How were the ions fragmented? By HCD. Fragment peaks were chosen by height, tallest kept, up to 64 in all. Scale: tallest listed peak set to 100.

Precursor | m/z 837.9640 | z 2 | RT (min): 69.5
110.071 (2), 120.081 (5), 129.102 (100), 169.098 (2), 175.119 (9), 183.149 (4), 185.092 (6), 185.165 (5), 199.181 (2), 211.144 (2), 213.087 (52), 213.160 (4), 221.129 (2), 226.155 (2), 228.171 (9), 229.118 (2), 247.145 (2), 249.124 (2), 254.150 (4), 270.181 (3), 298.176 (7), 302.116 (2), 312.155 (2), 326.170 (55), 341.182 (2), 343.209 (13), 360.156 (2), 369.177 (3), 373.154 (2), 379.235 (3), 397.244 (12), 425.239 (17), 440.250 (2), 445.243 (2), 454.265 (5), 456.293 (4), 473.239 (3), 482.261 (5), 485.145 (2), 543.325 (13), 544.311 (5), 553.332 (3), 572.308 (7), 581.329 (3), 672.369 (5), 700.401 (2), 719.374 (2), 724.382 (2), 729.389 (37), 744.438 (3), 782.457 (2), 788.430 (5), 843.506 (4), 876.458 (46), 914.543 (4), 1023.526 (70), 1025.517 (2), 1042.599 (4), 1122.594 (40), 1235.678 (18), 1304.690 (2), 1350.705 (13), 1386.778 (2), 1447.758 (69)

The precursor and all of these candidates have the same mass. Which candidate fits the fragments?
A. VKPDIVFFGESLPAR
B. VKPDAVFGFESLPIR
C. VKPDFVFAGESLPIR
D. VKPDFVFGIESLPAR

A (VKPDIVFFGESLPAR). Counting the matched b and y ions gives 17 for A, 8 for B, 8 for C and 12 for D.

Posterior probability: 99%
Assignments:
* 1023.53 = y9
* 1447.76 = y13
* 326.17 = int. PDI
* 213.09 = int. PD
* 876.46 = y8
* 1122.59 = y10
* 729.39 = y7
* 1235.68 = y11
* 425.24 = int. PDIV
* 1350.71 = y12
* 343.21 = y3
* 543.33 = y5
* 228.17 = b2
* 175.12 = y1
* 572.31 = int. PDIVF
* 298.18 = int. SLP
* 185.09 = int. PD-CO
* 788.43 = y14^2+
* 672.37 = y6
* 120.08 = imm(F)
* 185.17 = int. IV-CO
* 454.27 = int. KPDI
* 456.29 = y4
* 213.16 = int. IV
* 553.33 = b5
* 229.12 = int. DI
* 211.14 = b2-NH3
* 226.16 = int. KP
* 440.25 = b4
* 247.15 = int. VF
* 724.38 = y13^2+
* 719.37 = int. PDIVFF
* 169.10 = int. PA
* 341.18 = int. KPD